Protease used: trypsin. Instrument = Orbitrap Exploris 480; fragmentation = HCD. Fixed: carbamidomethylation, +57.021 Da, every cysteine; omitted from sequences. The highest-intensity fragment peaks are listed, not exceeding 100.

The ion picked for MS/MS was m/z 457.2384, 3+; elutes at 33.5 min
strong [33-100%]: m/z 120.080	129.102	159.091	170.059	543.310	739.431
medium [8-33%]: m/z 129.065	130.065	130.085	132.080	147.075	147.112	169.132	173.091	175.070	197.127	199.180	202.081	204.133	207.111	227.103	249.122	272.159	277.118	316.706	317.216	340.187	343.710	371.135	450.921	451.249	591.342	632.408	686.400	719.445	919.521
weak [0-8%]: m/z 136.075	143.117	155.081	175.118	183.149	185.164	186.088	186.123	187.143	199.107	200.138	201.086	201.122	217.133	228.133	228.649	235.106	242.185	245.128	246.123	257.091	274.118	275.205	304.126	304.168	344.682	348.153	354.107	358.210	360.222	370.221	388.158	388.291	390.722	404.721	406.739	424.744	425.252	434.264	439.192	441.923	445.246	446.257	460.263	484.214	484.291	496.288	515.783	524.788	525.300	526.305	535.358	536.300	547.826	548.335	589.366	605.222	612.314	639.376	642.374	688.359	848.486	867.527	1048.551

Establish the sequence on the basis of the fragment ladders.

The 3+ precursor ion, m/z 457.2384, has neutral mass 1368.693 Da.

Series: y; read from: C-terminus; start: water plus a proton (19.018):
y1 147.112: +128.094 = K
y2 275.205: +128.093 = K
y3 388.291: +113.086 = L/I
y4 535.358: +147.067 = F
y5 632.408: +97.050 = P
y6 719.445: +87.037 = S
y7 848.486: +129.041 = E
y8 919.521: +71.035 = A
y9 1048.551: +129.030 = E
From: last y ion; to: whole peptide (MH+); difference: 321.15 = an unresolved gap

So far the sequence reads <321.15>EAESPFLKK, with masses in place of the unread parts. L is written for L/I.

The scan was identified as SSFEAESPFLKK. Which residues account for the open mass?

Gap 321.15 -> SSF (321.132)
Calculated mass 1368.693 Da; observed 1368.693 Da.

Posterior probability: 99%
Marked peaks: y1-H2O (129.102) | imm F (120.080) | a2 (147.075) | y1 (147.112) | y8 (919.521) | y5 (632.408) | b2 (175.070) | y6 (719.445) | y1-NH3 (130.085) | y5++ (316.706) | y7 (848.486) | y2 (275.205) | y8++ (460.263) | y9-H2O++ (515.783) | y9++ (524.788) | y6++ (360.222) | y3 (388.291) | b3-H2O (304.126) | y9 (1048.551) | FEA internal (348.153) | PFL internal (358.210) | y7++ (424.744) | y4 (535.358)